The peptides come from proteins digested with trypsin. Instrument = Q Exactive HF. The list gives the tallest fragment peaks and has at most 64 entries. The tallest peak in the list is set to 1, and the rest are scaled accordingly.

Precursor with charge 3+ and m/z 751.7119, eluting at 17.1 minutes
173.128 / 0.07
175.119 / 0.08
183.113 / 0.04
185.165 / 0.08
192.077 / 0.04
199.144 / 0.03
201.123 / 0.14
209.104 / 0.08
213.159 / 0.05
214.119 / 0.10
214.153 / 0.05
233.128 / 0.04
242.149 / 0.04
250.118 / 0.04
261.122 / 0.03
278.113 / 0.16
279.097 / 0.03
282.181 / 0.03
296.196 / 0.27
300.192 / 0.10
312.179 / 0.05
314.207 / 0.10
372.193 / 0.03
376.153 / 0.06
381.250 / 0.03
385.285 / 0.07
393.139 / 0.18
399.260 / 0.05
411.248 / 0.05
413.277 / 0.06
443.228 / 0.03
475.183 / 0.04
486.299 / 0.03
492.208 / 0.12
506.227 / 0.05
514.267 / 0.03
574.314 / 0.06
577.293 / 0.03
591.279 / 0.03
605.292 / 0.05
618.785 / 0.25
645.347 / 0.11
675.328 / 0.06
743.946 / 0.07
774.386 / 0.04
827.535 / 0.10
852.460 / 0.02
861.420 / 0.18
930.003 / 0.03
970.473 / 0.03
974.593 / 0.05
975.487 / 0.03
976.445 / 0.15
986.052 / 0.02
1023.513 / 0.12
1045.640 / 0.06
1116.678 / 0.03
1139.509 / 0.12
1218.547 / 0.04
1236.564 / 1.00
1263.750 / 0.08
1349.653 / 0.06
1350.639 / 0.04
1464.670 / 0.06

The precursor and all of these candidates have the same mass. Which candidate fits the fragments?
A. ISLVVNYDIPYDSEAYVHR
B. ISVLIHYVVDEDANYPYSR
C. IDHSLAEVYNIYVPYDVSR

(A)

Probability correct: 99%
Fragment matches:
ion	m/z
y10	1236.564
b3-H2O	296.196
y10(2+)	618.785
NYD internal	393.139
y7	861.420
NY internal	278.113
y8	976.445
b2	201.123
y9	1139.509
VNYD internal	492.208
y5	645.347
VN internal	214.119
SLV internal	300.192
b3	314.207
y1	175.119
LV-CO internal	185.165
a2	173.128
y11	1349.653
y12	1464.670
y11(2+)	675.328
y4	574.314
b4	413.277
PYD internal	376.153
y3	411.248
NYDI internal	506.227
SLVV internal	399.260
y2	312.179
LV internal	213.159
PY-CO internal	233.128
y6	774.386
b2-H2O	183.113
y10-H2O	1218.547
NY-CO internal	250.118
YD internal	279.097
SLV-H2O internal	282.181
y16(2+)	970.473
PY internal	261.122
VV internal	199.144